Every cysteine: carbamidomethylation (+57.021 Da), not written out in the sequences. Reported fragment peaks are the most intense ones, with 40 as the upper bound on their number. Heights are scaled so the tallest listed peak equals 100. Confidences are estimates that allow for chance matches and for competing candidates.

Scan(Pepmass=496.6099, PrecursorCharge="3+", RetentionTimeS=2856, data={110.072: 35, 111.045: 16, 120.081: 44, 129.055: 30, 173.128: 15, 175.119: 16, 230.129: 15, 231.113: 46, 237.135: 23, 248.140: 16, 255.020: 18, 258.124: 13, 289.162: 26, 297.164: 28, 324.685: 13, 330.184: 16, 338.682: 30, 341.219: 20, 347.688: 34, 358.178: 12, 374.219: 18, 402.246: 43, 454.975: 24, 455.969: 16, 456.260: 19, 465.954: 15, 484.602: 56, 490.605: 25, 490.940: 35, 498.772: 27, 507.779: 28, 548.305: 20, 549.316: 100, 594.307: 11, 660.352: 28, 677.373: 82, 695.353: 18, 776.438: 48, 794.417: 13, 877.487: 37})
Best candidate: QFVVHTVQFLNR
Probability: 0.99
Chemical formula: C69H106N20O17; Calculated mass: 1486.8045 Da; Precursor error: +2.3 ppm; Observed mass: 1486.808 Da
Peak assignments: 110.072 -> immonium H | 120.081 -> immonium F | 175.119 -> y1+ | 237.135 -> VH internal | 248.140 -> a2+ | 258.124 -> b2-H2O+ | 289.162 -> y2+ | 297.164 -> b5-H2O++ | 347.688 -> b6-H2O++ | 358.178 -> b3-NH3+ | 402.246 -> y3+ | 456.260 -> b4-H2O+ | 490.605 -> parent-H2O+++ | 490.940 -> parent-H2O+++ 13C | 498.772 -> y8-H2O++ | 507.779 -> y8++ | 548.305 -> y9-H2O++ | 549.316 -> y4+ | 594.307 -> b5-NH3+ | 660.352 -> y5-NH3+ | 677.373 -> y5+ | 695.353 -> b6-NH3+ | 776.438 -> y6+ | 794.417 -> b7-NH3+ | 877.487 -> y7+

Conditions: Species: Homo sapiens. Fragmentation = HCD.